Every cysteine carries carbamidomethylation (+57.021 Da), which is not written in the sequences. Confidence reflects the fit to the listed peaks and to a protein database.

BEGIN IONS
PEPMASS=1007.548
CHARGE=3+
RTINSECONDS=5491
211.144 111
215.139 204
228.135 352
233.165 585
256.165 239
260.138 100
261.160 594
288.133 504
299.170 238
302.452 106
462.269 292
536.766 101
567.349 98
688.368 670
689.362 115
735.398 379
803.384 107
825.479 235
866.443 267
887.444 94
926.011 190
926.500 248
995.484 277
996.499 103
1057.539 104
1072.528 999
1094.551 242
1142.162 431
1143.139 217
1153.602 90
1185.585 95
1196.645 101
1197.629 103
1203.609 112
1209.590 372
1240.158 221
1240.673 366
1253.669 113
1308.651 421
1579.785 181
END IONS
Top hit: GVVMELEDLALPLLKDVLPTADPEPAFK (0.90)
Modifications: none | Molecular formula: C139H226N30O42S | Calculated monoisotopic mass: 3019.6192 Da | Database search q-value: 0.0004 | Protein: Malate dehydrogenase (100119291, A0A7M7G6L7) | Neutral mass: 3019.622 Da
Ions assigned:
b3 256.165
y4 462.269
y10++ 536.766
int(PLLKD) 567.349
y6 688.368
y7 803.384
y17++ 926.011
b10 1057.539
y10 1072.528
y22++ 1196.645

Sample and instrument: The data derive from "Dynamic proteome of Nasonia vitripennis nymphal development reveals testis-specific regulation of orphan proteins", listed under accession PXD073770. The sample was prepared from Nasonia vitripennis. Digestion: trypsin. The instrument in this experiment was Q Exactive HF.